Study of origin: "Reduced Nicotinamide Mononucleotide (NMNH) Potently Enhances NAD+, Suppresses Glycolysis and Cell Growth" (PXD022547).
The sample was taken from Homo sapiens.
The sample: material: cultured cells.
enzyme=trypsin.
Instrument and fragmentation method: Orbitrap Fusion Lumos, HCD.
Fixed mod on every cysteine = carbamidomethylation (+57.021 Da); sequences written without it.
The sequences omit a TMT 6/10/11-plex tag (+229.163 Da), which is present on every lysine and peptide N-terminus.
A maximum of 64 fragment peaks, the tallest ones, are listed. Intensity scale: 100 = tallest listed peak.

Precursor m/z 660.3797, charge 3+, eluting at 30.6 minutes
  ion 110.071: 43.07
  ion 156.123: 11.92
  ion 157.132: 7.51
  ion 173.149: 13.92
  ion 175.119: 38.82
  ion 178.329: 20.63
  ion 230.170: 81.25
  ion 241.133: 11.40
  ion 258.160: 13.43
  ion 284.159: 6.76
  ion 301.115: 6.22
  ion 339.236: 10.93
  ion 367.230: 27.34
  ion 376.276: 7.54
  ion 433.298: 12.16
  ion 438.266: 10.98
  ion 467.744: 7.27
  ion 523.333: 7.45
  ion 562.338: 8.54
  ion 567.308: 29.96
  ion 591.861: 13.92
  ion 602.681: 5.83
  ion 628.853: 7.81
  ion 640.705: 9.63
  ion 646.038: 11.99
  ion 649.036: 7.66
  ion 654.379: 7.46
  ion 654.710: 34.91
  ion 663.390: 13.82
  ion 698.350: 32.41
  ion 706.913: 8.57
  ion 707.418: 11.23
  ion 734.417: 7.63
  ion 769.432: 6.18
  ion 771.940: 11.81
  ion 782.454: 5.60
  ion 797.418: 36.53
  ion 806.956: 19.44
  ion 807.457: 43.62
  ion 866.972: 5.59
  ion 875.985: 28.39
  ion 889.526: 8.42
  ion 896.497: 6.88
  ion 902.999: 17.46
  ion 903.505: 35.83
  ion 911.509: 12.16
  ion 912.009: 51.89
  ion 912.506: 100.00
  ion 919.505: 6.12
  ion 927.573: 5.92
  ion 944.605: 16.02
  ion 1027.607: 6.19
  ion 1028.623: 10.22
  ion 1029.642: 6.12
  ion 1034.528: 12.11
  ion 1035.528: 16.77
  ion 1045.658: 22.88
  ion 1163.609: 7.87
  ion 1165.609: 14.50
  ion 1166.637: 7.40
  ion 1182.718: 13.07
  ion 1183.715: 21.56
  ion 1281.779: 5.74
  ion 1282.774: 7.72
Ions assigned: 175.119 -> y1; 944.605 -> y6; 1045.658 -> y7; 523.333 -> y7²⁺; 1182.718 -> y8; 591.861 -> y8²⁺; 1281.779 -> y9; 706.913 -> y10²⁺; 806.956 -> y12²⁺; 367.230 -> b1; 438.266 -> b2; 567.308 -> b3; 284.159 -> b3²⁺; 698.350 -> b4; 797.418 -> b5; 467.744 -> b6²⁺; 1035.528 -> b7; 927.573 -> y6-NH3; 1028.623 -> y7-NH3; 339.236 -> a1; 654.379 -> precursor-H2O³⁺; 654.710 -> precursor-NH3³⁺; 110.071 -> imm. H; 230.170 -> cleaved tag; 707.418 -> y10²⁺+i; 1282.774 -> y9+i
Call: HAEMVHTGLKLER (99%)
Mass error: -0.8 ppm
Intensity explained: 47%
Bonds covered: 8 of 12
Source protein: Adenylyl cyclase-associated protein 1 (CAP1, Q01518)
Observed mass: 1978.117 Da
Stretches of unproven order: G8-E12